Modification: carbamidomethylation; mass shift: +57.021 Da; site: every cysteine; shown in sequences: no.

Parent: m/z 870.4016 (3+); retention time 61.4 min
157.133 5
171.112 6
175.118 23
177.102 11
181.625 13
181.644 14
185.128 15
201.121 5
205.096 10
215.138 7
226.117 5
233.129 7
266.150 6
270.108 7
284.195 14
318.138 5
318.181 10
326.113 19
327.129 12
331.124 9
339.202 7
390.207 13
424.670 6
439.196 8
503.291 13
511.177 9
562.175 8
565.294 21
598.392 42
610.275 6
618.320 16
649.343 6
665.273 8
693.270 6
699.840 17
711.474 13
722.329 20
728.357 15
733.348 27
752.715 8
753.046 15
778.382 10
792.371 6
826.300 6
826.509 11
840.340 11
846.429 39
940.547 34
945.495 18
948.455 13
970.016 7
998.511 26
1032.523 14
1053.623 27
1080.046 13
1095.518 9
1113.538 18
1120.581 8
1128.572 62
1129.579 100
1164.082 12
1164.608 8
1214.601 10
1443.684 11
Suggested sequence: EDYDGLFISNGPGDPSVLDDLSQR (99%)
Formula: C112H169N29O43 | Calculated monoisotopic mass: 2608.1929 Da | Precursor mass error: -3.8 ppm | Bond coverage: 13 of 23 | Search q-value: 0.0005 | Protein: Multifunctional protein URA2 (URA2, P07259) | Species: Saccharomyces cerevisiae | Measured neutral mass: 2608.183 Da
Peak identities:
mz,ion
1129.58,y(10)
846.43,y(7)
733.35,y(6)
175.12,y(1)
565.29,y(10) 2+
945.50,y(8)
699.84,y(13) 2+
618.32,y(5)
728.36,y(14) 2+
1032.52,y(9)
390.21,y(3)
503.29,y(4)
327.13,int. GPGD
840.34,b(7)
318.18,int. GLF
665.27,a(6)
562.18,b(5)-H2O
270.11,int. PGD
693.27,b(6)

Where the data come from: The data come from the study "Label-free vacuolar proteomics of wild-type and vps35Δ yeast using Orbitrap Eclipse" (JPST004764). Species sampled: Saccharomyces cerevisiae. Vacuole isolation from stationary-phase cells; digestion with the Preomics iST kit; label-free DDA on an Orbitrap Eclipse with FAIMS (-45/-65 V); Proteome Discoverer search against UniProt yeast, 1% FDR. Experimental condition: strain: BY4741; material: isolated vacuoles; genotype: wild type; time: stationary phase. Digestion of the proteins employed trypsin. The mass spectrometer used was Orbitrap Eclipse, with HCD as the fragmentation method.